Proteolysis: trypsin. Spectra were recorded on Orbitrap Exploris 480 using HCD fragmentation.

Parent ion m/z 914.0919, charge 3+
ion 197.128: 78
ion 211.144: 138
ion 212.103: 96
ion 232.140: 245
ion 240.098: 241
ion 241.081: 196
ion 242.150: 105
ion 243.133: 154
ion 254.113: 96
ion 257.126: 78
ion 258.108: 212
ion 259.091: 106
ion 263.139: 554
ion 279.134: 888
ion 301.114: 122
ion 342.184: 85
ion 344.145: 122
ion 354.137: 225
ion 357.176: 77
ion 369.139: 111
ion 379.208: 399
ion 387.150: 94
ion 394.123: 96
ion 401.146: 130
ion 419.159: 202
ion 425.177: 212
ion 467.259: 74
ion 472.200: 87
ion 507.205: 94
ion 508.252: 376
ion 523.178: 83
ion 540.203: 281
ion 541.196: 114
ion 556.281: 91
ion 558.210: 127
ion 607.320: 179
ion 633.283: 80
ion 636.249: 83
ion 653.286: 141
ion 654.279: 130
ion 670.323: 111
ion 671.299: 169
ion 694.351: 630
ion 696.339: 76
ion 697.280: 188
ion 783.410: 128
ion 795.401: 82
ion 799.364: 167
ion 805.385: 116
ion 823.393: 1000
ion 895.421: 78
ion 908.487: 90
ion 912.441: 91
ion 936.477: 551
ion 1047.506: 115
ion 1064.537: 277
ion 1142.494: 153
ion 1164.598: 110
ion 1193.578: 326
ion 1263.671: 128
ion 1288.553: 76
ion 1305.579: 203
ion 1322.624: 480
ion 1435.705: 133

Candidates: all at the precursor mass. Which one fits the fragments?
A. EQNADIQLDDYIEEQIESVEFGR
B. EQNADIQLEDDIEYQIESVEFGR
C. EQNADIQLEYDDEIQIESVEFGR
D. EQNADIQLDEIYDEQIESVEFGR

Answer A: EQNADIQLDDYIEEQIESVEFGR.

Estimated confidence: 0.99
Ion assignments: y2+ (232.140) | y3+ (379.208) | y4+ (508.252) | y5+ (607.320) | y6+ (694.351) | y7+ (823.393) | y8+ (936.477) | y9+ (1064.537) | y10+ (1193.578) | y11+ (1322.624) | y12+ (1435.705) | b2+ (258.108) | b5+ (558.210) | b6+ (671.299) | b7+ (799.364) | b8+ (912.441) | b10+ (1142.494) | y7-H2O+ (805.385) | y9-NH3+ (1047.506) | b2-H2O+ (240.098) | b2-NH3+ (241.081) | b3-H2O+ (354.137) | b4-H2O+ (425.177) | b5-H2O+ (540.203) | b6-H2O+ (653.286) | b6-NH3+ (654.279) | b8-NH3+ (895.421) | int. IQ (242.150) | int. IE (243.133) | int. EE (259.091) | int. NAD (301.114) | int. LDD (344.145) | int. DIQ (357.176) | int. EEQ-H2O (369.139) | int. EEQ (387.150) | int. DDY (394.123) | int. QLDD (472.200) | int. LDDY (507.205)